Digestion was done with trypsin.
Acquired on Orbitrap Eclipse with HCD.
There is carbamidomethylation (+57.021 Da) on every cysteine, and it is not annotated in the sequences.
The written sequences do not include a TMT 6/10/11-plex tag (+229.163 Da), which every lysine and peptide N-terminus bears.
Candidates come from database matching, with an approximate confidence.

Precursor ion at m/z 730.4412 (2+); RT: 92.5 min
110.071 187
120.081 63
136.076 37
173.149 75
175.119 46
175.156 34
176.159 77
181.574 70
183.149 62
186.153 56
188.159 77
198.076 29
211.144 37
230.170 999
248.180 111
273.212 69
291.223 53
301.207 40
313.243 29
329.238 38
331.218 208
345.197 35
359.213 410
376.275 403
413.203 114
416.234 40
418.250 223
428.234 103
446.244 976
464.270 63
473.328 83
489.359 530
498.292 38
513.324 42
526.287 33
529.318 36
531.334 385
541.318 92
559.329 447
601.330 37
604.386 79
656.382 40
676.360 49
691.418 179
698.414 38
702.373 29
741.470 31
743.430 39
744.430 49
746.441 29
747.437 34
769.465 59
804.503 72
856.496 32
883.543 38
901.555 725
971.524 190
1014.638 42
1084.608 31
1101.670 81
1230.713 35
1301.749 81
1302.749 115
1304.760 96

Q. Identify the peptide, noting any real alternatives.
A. ESIPLSDLK (almost certain, 99%)

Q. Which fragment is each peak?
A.
- int. IP-CO, 183.149
- int. IP, 211.144
- whole tag, 230.170
- a1, 331.218
- b1, 359.213
- y1, 376.275
- int. PLSD, 413.203
- a2, 418.250
- b2-H2O, 428.234
- b2, 446.244
- y2, 489.359
- int. PLSDL, 526.287
- a3, 531.334
- b3-H2O, 541.318
- b3, 559.329
- y3, 604.386
- b4, 656.382
- y4, 691.418
- a5, 741.470
- b5, 769.465
- y5, 804.503
- b6, 856.496
- y6-H2O, 883.543
- y6, 901.555
- b7, 971.524
- y7, 1014.638
- b8, 1084.608
- y8, 1101.670

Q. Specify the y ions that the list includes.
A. y1, y2, y3, y4, y5, y6, y7 and y8.

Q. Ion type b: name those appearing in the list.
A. b1, b2, b3, b4, b5, b6, b7 and b8.

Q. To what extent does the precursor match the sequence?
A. -1.4 ppm, based on a calculated m/z of 730.4422.